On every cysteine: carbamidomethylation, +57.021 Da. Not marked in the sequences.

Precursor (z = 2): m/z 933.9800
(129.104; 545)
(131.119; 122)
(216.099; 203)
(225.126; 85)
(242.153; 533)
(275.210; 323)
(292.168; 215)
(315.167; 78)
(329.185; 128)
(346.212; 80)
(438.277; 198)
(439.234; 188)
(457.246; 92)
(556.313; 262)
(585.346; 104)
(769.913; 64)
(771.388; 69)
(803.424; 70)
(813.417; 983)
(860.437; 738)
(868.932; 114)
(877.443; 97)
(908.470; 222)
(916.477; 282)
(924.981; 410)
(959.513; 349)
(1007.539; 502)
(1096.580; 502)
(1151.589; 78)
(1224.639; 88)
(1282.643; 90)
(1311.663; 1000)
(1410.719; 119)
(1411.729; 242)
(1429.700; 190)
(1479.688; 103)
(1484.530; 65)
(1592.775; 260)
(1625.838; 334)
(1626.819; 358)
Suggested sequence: IQSQVSQHVGSMFYKK (prob. 0.90)
Formula: C83H131N23O24S | Theoretical neutral mass: 1865.9458 Da | Error: -0.2 ppm | Intensity explained: 87% | Protein's organism: Homo sapiens | Observed mass: 1865.945 Da | Residues the ladder does not order: none
Peak identities:
275.210: y2
438.277: y3
585.346: y4
803.424: y6
860.437: y7
959.513: y8
1096.580: y9
1224.639: y10
1311.663: y11
1410.719: y12
769.913: y13++
1625.838: y14
813.417: y14++
877.443: y15++
242.153: b2
329.185: b3
457.246: b4
556.313: b5
908.470: b8
1007.539: b9
1151.589: b11
1282.643: b12
1429.700: b13
1592.775: b14
129.104: y1-H2O
868.932: y15-NH3++
225.126: b2-NH3
439.234: b4-H2O
924.981: parent-H2O++
216.099: QS internal
292.168: YK internal
315.167: SQV internal

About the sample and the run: The sample was prepared from Homo sapiens. The digesting enzyme was trypsin. Fragmentation: HCD.